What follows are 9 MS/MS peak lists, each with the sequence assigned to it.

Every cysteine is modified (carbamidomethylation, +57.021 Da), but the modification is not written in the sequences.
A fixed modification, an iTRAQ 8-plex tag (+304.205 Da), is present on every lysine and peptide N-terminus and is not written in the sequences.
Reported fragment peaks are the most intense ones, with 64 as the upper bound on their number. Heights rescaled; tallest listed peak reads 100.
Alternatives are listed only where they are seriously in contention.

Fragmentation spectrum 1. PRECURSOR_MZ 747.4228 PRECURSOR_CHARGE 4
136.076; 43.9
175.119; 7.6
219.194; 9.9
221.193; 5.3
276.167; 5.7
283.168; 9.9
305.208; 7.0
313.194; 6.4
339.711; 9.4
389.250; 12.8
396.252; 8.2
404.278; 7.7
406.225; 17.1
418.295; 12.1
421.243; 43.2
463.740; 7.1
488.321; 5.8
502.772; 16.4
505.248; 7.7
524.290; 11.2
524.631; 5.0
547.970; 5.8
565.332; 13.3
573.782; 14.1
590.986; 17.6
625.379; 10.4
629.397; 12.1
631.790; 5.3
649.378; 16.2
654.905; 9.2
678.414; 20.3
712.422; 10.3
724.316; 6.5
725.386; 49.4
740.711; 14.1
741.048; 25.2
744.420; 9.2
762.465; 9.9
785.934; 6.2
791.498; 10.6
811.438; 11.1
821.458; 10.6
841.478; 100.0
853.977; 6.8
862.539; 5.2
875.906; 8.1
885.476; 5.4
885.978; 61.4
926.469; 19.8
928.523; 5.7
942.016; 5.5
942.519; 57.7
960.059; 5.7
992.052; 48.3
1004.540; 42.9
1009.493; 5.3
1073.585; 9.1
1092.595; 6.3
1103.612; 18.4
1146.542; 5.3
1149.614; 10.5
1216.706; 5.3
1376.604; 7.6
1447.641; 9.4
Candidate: VTSGIGGKDM[+15.9949]AEIVYPDIVELR, probability 0.90
Modified residues: oxidation on M10
Bonds covered: 14 of 21
Protein: YdbS-like PH domain-containing protein (PTTT1_LOCUS22544, A0A8J9X4Q9)
Species: Phaeodactylum tricornutum
Stretches of unproven order: T2-G4, G6-K8, I18-L21
Marked peaks: 175.119 (y1+), 629.397 (y5+), 744.420 (y6+), 841.478 (y7+), 421.243 (y7++), 1004.540 (y8+), 502.772 (y8++), 1103.612 (y9+), 1216.706 (y10+), 404.278 (b1+), 649.378 (b4+), 762.465 (b5+), 654.905 (b8++), 712.422 (b9++), 785.934 (b10++), 821.458 (b11++), 885.978 (b12++), 942.519 (b13++), 992.052 (b14++), 1073.585 (b15++), 136.076 (immonium Y)

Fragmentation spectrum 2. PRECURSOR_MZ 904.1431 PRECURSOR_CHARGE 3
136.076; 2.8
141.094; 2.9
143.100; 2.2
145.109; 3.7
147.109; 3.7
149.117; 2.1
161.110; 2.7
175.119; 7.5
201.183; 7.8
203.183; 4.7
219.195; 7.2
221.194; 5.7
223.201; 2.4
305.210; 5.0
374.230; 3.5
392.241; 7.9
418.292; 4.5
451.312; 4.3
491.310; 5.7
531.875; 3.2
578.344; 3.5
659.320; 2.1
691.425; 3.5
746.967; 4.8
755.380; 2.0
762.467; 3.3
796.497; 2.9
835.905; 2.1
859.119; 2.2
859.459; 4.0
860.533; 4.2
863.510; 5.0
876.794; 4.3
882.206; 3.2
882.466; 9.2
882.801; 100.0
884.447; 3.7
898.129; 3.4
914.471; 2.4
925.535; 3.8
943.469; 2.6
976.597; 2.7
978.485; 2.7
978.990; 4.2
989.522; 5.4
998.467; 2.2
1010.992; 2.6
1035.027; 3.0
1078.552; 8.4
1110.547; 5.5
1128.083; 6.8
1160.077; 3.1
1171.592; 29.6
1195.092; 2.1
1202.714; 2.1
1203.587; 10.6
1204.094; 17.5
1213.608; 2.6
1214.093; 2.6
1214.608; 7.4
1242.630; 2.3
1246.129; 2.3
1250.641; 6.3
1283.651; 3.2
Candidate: SVSLATLVGNM[+15.9949]YRDQGVGGFYR, probability 0.90
Modified residues: oxidation on M11
Bonds covered: 12 of 21
Protein: Uncharacterized protein (PHATRDRAFT_49764, B7GBT9)
Species: Phaeodactylum tricornutum
Stretches of unproven order: V8-M11, Y12-R13, G16-Y21
Marked peaks: 175.119 (y1+), 755.380 (y7+), 998.467 (y9+), 659.320 (y11++), 1110.547 (y20++), 1160.077 (y21++), 392.241 (b1+), 491.310 (b2+), 578.344 (b3+), 691.425 (b4+), 762.467 (b5+), 863.510 (b6+), 976.597 (b7+), 914.471 (b14++), 1078.552 (y20-CH4SO++), 1128.083 (y21-CH4SO++), 882.801 (p-CH4SO+++), 898.129 (p-H2O+++), 136.076 (immonium Y), 305.210 (cleaved tag)

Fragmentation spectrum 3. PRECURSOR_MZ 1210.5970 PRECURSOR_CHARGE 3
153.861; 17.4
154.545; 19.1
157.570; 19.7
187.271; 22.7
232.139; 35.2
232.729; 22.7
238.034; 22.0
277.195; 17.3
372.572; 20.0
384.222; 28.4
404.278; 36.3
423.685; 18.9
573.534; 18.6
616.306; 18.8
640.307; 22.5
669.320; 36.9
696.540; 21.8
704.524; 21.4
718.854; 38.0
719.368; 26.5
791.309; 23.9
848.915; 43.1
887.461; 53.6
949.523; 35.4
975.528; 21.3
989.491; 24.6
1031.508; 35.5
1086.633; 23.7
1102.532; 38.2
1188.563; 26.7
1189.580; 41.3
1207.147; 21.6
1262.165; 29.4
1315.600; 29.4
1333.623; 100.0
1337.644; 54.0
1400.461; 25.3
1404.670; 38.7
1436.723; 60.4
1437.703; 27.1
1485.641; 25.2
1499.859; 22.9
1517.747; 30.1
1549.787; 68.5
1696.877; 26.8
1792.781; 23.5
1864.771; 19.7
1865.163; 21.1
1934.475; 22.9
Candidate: VIM[+15.9949]GDIDTGDVLM[+15.9949]TSEVLAGSSAGSPQTTLDGR, probability 0.90
Modified residues: oxidation on M3 and oxidation on M13
Bonds covered: 14 of 32
Protein: Uncharacterized protein (PHATRDRAFT_44488, B7FUA4)
Species: Phaeodactylum tricornutum
Stretches of unproven order: I2-I6, D7-D10, T14-V17, G20-S21, G24-S25, P26-D31, G32-R33
Marked peaks: 232.139 (y2+), 887.461 (y8+), 1031.508 (y10+), 1102.532 (y11+), 1189.580 (y12+), 1333.623 (y14+), 1404.670 (y15+), 1517.747 (y16+), 404.278 (b1+), 949.523 (b6+), 1337.644 (b10+), 1436.723 (b11+), 1549.787 (b12+), 1696.877 (b13+), 1315.600 (y14-H2O+)

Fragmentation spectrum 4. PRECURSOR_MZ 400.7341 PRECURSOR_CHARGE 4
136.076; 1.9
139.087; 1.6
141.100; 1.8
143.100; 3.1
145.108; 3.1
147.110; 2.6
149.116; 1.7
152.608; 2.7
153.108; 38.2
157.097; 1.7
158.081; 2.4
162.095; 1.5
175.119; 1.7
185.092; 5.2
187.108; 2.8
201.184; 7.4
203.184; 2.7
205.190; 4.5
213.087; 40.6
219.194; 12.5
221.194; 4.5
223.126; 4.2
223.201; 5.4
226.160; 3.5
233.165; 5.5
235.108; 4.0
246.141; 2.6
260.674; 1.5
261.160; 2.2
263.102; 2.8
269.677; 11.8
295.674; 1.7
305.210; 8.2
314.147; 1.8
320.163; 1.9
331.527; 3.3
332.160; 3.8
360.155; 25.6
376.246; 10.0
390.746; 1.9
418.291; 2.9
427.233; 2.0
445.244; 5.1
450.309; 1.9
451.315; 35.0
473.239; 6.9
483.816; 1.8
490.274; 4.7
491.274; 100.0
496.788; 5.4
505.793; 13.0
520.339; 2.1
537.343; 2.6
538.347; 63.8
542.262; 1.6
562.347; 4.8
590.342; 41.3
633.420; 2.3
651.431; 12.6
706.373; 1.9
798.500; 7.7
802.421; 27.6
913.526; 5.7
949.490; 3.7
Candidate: ADVPDFLSK, probability 0.99
Modified residues: only the fixed ones
Bonds covered: 8 of 8
Protein: Cell division protein FtsZ (PTTT1_LOCUS50652, A0A8J9TYS6)
Species: Phaeodactylum tricornutum
Stretches of unproven order: none
Marked peaks: 451.315 (y1+), 226.160 (y1++), 538.347 (y2+), 269.677 (y2++), 651.431 (y3+), 798.500 (y4+), 913.526 (y5+), 505.793 (y6++), 376.246 (b1+), 491.274 (b2+), 590.342 (b3+), 802.421 (b5+), 949.490 (b6+), 520.339 (y2-H2O+), 260.674 (y2-H2O++), 633.420 (y3-H2O+), 390.746 (y4-H2O++), 496.788 (y6-H2O++), 562.347 (a3+), 185.092 (PD-CO internal), 213.087 (PD internal), 233.165 (FL-CO internal), 235.108 (DF-CO internal), 261.160 (FL internal), 263.102 (DF internal), 360.155 (PDF internal), 473.239 (PDFL internal), 305.210 (cleaved tag)

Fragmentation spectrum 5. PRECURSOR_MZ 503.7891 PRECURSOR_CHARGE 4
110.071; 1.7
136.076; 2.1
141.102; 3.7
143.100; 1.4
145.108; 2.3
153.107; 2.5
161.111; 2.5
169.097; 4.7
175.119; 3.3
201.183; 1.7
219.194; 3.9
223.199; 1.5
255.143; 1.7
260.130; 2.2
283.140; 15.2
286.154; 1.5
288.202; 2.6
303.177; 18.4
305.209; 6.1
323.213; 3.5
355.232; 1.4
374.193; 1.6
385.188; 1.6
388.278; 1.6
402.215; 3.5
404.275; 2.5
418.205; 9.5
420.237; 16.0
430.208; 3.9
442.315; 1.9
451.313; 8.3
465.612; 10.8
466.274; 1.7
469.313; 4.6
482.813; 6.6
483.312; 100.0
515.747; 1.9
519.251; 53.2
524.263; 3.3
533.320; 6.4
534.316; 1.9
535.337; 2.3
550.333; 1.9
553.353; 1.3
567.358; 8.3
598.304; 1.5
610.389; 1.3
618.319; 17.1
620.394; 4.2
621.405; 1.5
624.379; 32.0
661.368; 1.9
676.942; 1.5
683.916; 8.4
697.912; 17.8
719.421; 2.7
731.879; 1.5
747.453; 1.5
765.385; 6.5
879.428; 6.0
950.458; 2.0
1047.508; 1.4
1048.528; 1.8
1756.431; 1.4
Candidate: DIKPANFVTDAGR, probability 0.99
Modified residues: only the fixed ones
Bonds covered: 11 of 12
Protein: Casein kinase I (PTTT1_LOCUS18465, A0A8J9X3Z2)
Species: Phaeodactylum tricornutum
Stretches of unproven order: A11-G12
Marked peaks: 175.119 (y1+), 303.177 (y3+), 418.205 (y4+), 519.251 (y5+), 260.130 (y5++), 618.319 (y6+), 765.385 (y7+), 879.428 (y8+), 950.458 (y9+), 1047.508 (y10+), 524.263 (y10++), 420.237 (b1+), 533.320 (b2+), 483.312 (b3++), 567.358 (b5++), 624.379 (b6++), 697.912 (b7++), 747.453 (b8++), 286.154 (y3-NH3+), 374.193 (y7-H2O++), 515.747 (y10-NH3++), 141.102 (PA-CO internal), 169.097 (PA internal), 283.140 (PAN internal), 430.208 (PANF internal), 305.209 (cleaved tag)

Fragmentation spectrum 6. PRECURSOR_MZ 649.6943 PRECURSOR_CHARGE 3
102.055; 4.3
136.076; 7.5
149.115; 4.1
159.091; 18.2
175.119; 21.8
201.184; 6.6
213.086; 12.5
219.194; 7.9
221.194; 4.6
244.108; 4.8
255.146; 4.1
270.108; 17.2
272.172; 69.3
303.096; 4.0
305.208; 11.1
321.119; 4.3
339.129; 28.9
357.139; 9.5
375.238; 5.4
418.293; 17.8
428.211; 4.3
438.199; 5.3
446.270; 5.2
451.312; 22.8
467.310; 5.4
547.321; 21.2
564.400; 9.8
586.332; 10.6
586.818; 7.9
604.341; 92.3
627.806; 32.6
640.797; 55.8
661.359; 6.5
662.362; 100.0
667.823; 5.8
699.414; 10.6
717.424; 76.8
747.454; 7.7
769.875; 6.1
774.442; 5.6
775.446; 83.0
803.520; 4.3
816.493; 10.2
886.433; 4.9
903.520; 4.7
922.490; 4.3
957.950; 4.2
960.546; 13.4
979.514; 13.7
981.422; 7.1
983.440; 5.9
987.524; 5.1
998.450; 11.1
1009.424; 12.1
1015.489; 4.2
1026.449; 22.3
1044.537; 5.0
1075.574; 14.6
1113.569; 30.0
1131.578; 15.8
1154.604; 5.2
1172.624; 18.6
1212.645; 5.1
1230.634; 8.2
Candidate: IEDIPDGSVIGTASLR, probability 0.99
Modified residues: only the fixed ones
Bonds covered: 13 of 15
Protein: Porphobilinogen deaminase, chloroplastic (PTTT1_LOCUS54484, A0A8J9TGU4)
Species: Phaeodactylum tricornutum
Stretches of unproven order: E2-D3, S14-L15
Marked peaks: 175.119 (y1+), 375.238 (y3+), 446.270 (y4+), 547.321 (y5+), 604.341 (y6+), 717.424 (y7+), 816.493 (y8+), 903.520 (y9+), 960.546 (y10+), 1075.574 (y11+), 1172.624 (y12+), 586.818 (y12++), 418.293 (b1+), 662.362 (b3+), 775.446 (b4+), 987.524 (b6+), 1044.537 (b7+), 1131.578 (b8+), 1230.634 (b9+), 586.332 (y6-H2O+), 699.414 (y7-H2O+), 1154.604 (y12-H2O+), 1113.569 (b8-H2O+), 1212.645 (b9-H2O+), 747.454 (a4+), 213.086 (PD internal), 270.108 (PDG internal), 357.139 (PDGS internal), 102.055 (immonium E)

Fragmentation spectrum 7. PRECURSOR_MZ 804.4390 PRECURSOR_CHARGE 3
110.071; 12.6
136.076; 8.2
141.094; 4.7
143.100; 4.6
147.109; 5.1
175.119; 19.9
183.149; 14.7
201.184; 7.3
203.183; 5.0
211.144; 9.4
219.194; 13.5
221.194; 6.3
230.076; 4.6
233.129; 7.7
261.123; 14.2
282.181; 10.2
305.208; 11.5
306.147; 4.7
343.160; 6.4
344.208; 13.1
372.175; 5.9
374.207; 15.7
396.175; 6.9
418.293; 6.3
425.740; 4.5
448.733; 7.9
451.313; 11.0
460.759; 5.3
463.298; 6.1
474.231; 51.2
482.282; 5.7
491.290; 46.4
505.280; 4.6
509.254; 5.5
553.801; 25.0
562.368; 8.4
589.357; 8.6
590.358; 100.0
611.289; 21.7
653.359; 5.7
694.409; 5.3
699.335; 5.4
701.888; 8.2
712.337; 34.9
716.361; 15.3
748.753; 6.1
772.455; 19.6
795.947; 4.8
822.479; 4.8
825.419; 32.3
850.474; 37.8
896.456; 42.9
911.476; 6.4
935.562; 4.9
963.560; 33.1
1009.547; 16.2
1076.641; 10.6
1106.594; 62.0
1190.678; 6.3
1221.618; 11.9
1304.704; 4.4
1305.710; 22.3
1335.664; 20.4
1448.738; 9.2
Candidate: WVPYLLNDPLALTHPSDR, probability 0.99
Modified residues: only the fixed ones
Bonds covered: 14 of 17
Protein: Saccharopine dehydrogenase NADP binding domain-containing protein (PHATRDRAFT_41409, B7GE54)
Species: Phaeodactylum tricornutum
Stretches of unproven order: P3-Y4, P15-D17
Marked peaks: 175.119 (y1+), 474.231 (y4+), 611.289 (y5+), 306.147 (y5++), 712.337 (y6+), 825.419 (y7+), 896.456 (y8+), 448.733 (y8++), 1009.547 (y9+), 505.280 (y9++), 1106.594 (y10+), 553.801 (y10++), 1221.618 (y11+), 1335.664 (y12+), 1448.738 (y13+), 911.476 (y16++), 491.290 (b1+), 590.358 (b2+), 850.474 (b4+), 963.560 (b5+), 1076.641 (b6+), 1190.678 (b7+), 1305.710 (b8+), 716.361 (y13-NH3++), 463.298 (a1+), 562.368 (a2+), 822.479 (a4+), 935.562 (a5+), 183.149 (PL-CO internal), 211.144 (PL internal), 230.076 (ND internal), 233.129 (PY-CO internal), 261.123 (PY internal), 282.181 (PLA internal), 343.160 (LND internal), 374.207 (PYL internal), 110.071 (immonium H), 136.076 (immonium Y)

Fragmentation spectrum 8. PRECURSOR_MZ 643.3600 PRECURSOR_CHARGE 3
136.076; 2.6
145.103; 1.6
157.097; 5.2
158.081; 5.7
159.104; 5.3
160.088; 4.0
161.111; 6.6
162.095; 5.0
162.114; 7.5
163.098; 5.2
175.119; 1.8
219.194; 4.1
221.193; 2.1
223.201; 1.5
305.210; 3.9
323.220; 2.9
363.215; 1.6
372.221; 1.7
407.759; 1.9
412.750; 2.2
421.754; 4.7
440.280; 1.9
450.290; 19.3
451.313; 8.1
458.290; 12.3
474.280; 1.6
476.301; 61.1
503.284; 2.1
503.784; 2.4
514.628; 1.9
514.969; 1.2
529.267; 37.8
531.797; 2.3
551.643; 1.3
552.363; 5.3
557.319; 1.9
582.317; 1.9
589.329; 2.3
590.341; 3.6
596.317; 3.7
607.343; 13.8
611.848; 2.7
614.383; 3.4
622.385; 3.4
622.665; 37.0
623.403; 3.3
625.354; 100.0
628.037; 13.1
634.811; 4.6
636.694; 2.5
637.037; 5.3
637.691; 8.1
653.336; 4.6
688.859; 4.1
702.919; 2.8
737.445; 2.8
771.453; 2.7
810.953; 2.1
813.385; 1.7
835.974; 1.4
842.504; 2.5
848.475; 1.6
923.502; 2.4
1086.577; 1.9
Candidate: HLSTVYGENATK, probability 0.90
Modified residues: only the fixed ones
Bonds covered: 8 of 11
Protein: ethanolamine kinase (PHATRDRAFT_46453, B7G1A1)
Species: Phaeodactylum tricornutum
Stretches of unproven order: H1-T4
Marked peaks: 451.313 (y1+), 552.363 (y2+), 623.403 (y3+), 737.445 (y4+), 923.502 (y6+), 1086.577 (y7+), 372.221 (b4++), 842.504 (b5+), 421.754 (b5++), 503.284 (b6++), 531.797 (b7++), 596.317 (b8++), 653.336 (b9++), 688.859 (b10++), 848.475 (y5-H2O+), 363.215 (b4-H2O++), 412.750 (b5-H2O++), 614.383 (a3+), 637.691 (p-NH3+++), 136.076 (immonium Y), 305.210 (cleaved tag), 503.784 (b6++ isotope)

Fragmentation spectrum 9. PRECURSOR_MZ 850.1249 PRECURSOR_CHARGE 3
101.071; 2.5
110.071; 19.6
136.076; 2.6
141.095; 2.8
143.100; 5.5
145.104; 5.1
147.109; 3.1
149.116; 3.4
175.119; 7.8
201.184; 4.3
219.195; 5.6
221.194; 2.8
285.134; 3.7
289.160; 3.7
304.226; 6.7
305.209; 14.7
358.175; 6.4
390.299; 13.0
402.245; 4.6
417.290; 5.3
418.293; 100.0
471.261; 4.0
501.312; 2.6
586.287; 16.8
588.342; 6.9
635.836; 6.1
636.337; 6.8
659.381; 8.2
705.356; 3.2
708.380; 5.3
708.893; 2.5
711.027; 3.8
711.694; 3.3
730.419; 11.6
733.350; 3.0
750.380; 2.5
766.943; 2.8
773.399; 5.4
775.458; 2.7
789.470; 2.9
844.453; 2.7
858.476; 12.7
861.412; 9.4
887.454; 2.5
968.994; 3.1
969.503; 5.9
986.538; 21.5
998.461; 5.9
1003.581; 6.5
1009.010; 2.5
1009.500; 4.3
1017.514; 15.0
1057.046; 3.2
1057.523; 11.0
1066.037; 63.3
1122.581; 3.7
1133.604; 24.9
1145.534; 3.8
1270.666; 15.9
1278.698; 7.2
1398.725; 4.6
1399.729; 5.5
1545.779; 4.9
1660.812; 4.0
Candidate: LPPYLDFQHFQQAASVLNR, probability 0.99
Modified residues: only the fixed ones
Bonds covered: 18 of 18
Protein: Dihydroorotate dehydrogenase catalytic domain-containing protein (PTTT1_LOCUS22072, A0A8J9S5Z9)
Species: Phaeodactylum tricornutum
Stretches of unproven order: none
Marked peaks: 175.119 (y1+), 289.160 (y2+), 402.245 (y3+), 501.312 (y4+), 588.342 (y5+), 659.381 (y6+), 730.419 (y7+), 858.476 (y8+), 986.538 (y9+), 1133.604 (y10+), 1270.666 (y11+), 635.836 (y11++), 1398.725 (y12+), 1545.779 (y13+), 773.399 (y13++), 1660.812 (y14+), 887.454 (y15++), 968.994 (y16++), 1017.514 (y17++), 1066.037 (y18++), 711.027 (y18+++), 418.293 (b1+), 775.458 (b4+), 1003.581 (b6+), 1278.698 (b8+), 708.380 (b9++), 969.503 (y9-NH3+), 1009.010 (y17-NH3++), 1057.046 (y18-H2O++), 1057.523 (y18-NH3++), 390.299 (a1+), 844.453 (p-NH3+++), 285.134 (HF internal), 358.175 (PPY internal), 471.261 (PPYL internal), 586.287 (PPYLD internal), 733.350 (PPYLDF internal), 101.071 (immonium Q), 110.071 (immonium H), 136.076 (immonium Y), 636.337 (y11++ isotope), 1399.729 (y12+ isotope)

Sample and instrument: Organism of origin: Phaeodactylum tricornutum. Enzyme: trypsin. The instrument used was LTQ Orbitrap Velos.